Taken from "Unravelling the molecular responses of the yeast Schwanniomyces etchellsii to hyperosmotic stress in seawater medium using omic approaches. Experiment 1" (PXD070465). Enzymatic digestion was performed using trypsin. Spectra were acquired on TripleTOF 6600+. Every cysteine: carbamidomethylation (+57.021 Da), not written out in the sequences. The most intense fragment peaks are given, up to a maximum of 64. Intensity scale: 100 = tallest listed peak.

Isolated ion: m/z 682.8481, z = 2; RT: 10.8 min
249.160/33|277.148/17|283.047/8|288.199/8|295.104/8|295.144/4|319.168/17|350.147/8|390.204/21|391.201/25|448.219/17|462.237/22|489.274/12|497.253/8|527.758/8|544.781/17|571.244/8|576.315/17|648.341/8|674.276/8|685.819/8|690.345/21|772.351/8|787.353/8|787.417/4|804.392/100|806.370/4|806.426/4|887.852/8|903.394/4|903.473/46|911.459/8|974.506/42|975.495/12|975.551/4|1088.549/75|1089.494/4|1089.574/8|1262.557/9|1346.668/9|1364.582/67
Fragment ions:
319.168  y3
390.204  y4
489.274  y5
576.315  y6
690.345  y7
804.392  y8
903.473  y9
974.506  y10
1088.549  y11
544.781  y11^2+
391.201  b3
462.237  b4
975.495  b9
772.351  b7-NH3
249.160  a2
448.219  internal-YNAV
First choice: IYNAVNNSVASGR
Certainty: 99%
Mods: none; Formula: C57H93N19O20; Theoretical neutral mass: 1363.6844 Da; Precursor error: -2.0 ppm; Share of listed intensity explained: 66%; Neutral mass: 1363.682 Da